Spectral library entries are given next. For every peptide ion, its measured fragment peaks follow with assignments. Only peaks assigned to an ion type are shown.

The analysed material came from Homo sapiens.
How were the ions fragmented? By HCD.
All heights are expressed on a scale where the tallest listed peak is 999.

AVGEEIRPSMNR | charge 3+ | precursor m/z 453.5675
143.118 , 819 "a2"
158.093 , 31 "y1-NH3"
159.076 , 48 "int GE-CO"
171.113 , 155 "b2"
175.119 , 125 "y1"
187.071 , 117 "int GE"
316.114 , 81 "int GEE"
380.697 , 25 "y6++"
428.727 , 12 "y7-NH3++"
437.240 , 272 "y7++"
501.761 , 120 "y8++"
566.285 , 63 "y9++"
585.788 , 39 "y10-H2O++"
594.794 , 999 "y10++"
604.287 , 292 "y5"
644.327 , 30 "y11++"
644.829 , 40 "y11++ isotope"
743.361 , 66 "y6-NH3"
856.444 , 35 "y7-NH3"
Certainty: 99%

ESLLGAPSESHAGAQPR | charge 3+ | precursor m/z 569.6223
171.113 , 133 "int LG"
175.119 , 539 "y1"
199.071 , 500 "b2-H2O"
272.172 , 449 "y2"
312.156 , 698 "b3-H2O"
400.231 , 134 "y3"
412.212 , 158 "y8++"
425.236 , 139 "b4-H2O"
471.266 , 177 "y4"
482.262 , 206 "b5-H2O"
528.290 , 999 "y5"
559.777 , 165 "y11-H2O++"
560.268 , 202 "y11-NH3++"
599.327 , 904 "y6"
609.266 , 221 "int PSESHA"
632.805 , 669 "y13++"
736.387 , 772 "y7"
805.406 , 762 "y8-H2O"
823.417 , 793 "y8"
1039.497 , 430 "y10"
Certainty: 99%

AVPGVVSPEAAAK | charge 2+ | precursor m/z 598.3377
84.045 , 160 "E-H2O immonium"
84.081 , 235 "K-NH3 immonium"
102.055 , 100 "E immonium"
127.087 , 161 "int PG-CO"
129.102 , 387 "y1-H2O"
130.086 , 141 "y1-NH3"
143.118 , 323 "a2"
147.112 , 251 "y1"
155.081 , 883 "int PG"
171.112 , 138 "b2"
254.149 , 741 "int VPG"
353.218 , 215 "int VPGV"
360.224 , 88 "y4"
513.284 , 999 "y11++"
586.318 , 448 "y6"
673.350 , 802 "y7"
772.418 , 737 "y8"
871.485 , 204 "y9"
928.507 , 481 "y10"
1025.561 , 168 "y11"
Certainty: 99%

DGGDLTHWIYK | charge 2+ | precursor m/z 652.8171
129.102 , 421 "y1-H2O"
130.086 , 346 "y1-NH3"
136.076 , 338 "Y immonium"
145.061 , 107 "a2"
147.113 , 608 "y1"
173.055 , 343 "b2"
230.077 , 330 "b3"
239.114 , 99 "int TH"
292.165 , 169 "y2-H2O"
310.176 , 999 "y2"
324.145 , 157 "int HW"
345.104 , 691 "b4"
423.259 , 260 "y3"
425.192 , 193 "int THW"
430.192 , 105 "a5"
458.188 , 96 "b5"
480.768 , 120 "y7++"
538.280 , 324 "y8++"
541.224 , 113 "b6-H2O"
566.793 , 193 "y9++"
595.304 , 332 "y10++"
609.340 , 429 "y4"
643.812 , 196 "prec-H2O++"
678.283 , 153 "b7-H2O"
696.293 , 282 "b7"
746.397 , 431 "y5"
847.445 , 601 "y6"
854.375 , 153 "a8"
882.372 , 478 "b8"
960.536 , 199 "y7"
995.457 , 569 "b9"
1075.557 , 108 "y8"
1158.520 , 186 "b10"
Certainty: 99%

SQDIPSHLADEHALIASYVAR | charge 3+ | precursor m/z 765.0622
136.076 , 176 "Y immonium"
175.120 , 110 "y1"
216.099 , 243 "b2"
331.126 , 676 "b3"
416.217 , 201 "a4"
444.211 , 205 "b4"
595.324 , 107 "y5"
615.343 , 206 "y11++"
655.023 , 107 "y18+++"
666.365 , 218 "y6"
701.324 , 212 "b13++"
701.830 , 251 "b13++ isotope"
756.393 , 105 "y14-NH3++"
757.873 , 171 "b14++"
759.046 , 148 "prec-H2O+++"
779.444 , 184 "y7"
814.414 , 118 "b15++"
892.535 , 166 "y8"
925.488 , 999 "y17++"
963.571 , 103 "y9"
1039.547 , 255 "y19++"
1064.505 , 108 "b10"
Certainty: 99%

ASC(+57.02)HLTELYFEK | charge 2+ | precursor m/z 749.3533
102.055 , 176 "E immonium"
110.071 , 632 "H immonium"
120.081 , 872 "F immonium"
129.102 , 608 "y1-H2O"
130.086 , 388 "y1-NH3"
133.043 , 387 "C(cam) immonium"
136.076 , 999 "Y immonium"
147.113 , 784 "y1"
251.149 , 246 "int HL"
258.145 , 491 "y2-H2O"
276.155 , 402 "y2"
301.097 , 200 "b3-H2O"
423.223 , 507 "y3"
428.171 , 301 "a4"
456.165 , 383 "b4"
541.256 , 236 "a5"
569.249 , 377 "b5"
586.285 , 259 "y4"
590.305 , 376 "y9++"
670.314 , 356 "y10++"
740.347 , 288 "prec-H2O++"
799.338 , 269 "b7"
912.420 , 398 "b8"
929.460 , 590 "y7"
1042.545 , 407 "y8"
1075.488 , 322 "b9"
1179.600 , 226 "y9"
Certainty: 99%